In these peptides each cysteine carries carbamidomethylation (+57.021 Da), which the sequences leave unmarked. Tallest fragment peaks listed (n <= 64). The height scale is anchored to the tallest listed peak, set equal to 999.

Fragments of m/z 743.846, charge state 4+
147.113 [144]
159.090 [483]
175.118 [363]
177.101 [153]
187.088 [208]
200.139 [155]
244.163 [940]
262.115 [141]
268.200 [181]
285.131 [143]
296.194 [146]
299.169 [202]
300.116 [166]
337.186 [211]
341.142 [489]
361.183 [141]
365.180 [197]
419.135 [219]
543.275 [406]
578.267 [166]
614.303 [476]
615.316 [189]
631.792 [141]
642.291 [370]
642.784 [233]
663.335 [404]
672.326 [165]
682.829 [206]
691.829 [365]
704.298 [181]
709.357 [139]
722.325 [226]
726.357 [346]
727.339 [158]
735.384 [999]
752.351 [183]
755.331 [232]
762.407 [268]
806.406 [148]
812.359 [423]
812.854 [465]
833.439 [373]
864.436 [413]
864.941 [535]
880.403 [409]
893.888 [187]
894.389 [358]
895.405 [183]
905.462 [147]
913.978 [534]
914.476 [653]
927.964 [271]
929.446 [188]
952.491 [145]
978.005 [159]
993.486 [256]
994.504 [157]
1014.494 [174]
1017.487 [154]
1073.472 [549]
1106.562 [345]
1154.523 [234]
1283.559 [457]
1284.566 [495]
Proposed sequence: FHQETHNFLEPENYIGSWEAPSDPK (99%)
Bonds covered: 13 of 24
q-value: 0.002
Organism: Arabidopsis thaliana
Interpreted peaks: [(147.113, "y1"), (159.090, "Imm-W"), (244.163, "y2"), (285.131, "b2"), (300.116, "internal-PSD"), (341.142, "internal-PEN"), (543.275, "y5"), (614.303, "y6"), (642.291, "b10^2"), (755.331, "b12^2"), (812.359, "b13^2"), (812.854, "b13^2 iso1"), (893.888, "b14^2"), (894.389, "b7"), (929.446, "y8"), (1073.472, "y10"), (1154.523, "b9"), (1283.559, "b10"), (1284.566, "b10 iso1")]

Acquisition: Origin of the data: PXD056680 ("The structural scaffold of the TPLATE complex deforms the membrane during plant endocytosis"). The origin of the sample is Arabidopsis thaliana. Proteins were proteolysed with trypsin.